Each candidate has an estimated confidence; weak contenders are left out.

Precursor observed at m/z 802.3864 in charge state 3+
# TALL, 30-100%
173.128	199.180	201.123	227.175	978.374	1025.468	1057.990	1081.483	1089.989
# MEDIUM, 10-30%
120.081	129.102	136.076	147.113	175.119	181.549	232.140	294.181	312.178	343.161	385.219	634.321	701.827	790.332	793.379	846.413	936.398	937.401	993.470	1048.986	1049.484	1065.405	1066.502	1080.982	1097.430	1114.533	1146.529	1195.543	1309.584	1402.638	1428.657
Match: LLEGEESRLESGMQNM[Oxidation]SIHTK
How sure: moderate
Close rivals: LLEGEESRLESGM[Oxidation]QNMSIHTK, very low
The site of the modification is ambiguous.
Protein's organism: Homo sapiens; Observed mass: 2404.137 Da
Explained peaks, taking the likeliest candidate: [(129.10, "y1-H2O"), (147.11, "y1"), (173.13, "int SI-CO"), (199.18, "a2"), (201.12, "int SI"), (227.18, "b2"), (385.22, "y3"), (846.41, "y7"), (993.47, "y18-CH4SO++"), (1025.47, "y18++"), (1057.99, "y19-CH4SO++"), (1080.98, "y19-H2O++"), (1081.48, "y19-NH3++"), (1089.99, "y19++"), (1114.53, "y20-CH4SO++"), (1146.53, "y20++")]

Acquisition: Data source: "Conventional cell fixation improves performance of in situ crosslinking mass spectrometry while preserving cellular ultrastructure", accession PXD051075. Species listed for the study: Escherichia coli and Homo sapiens. Experimental condition: strain: A549; material: cells; treatment: 4% formaldehyde fixation; dose: 1 mM labeling reagent; time: 30 min labeling; medium: Ham's F-12K with 10% FBS. The enzyme used for digestion was trypsin. Instrument and fragmentation method: Orbitrap Eclipse, HCD.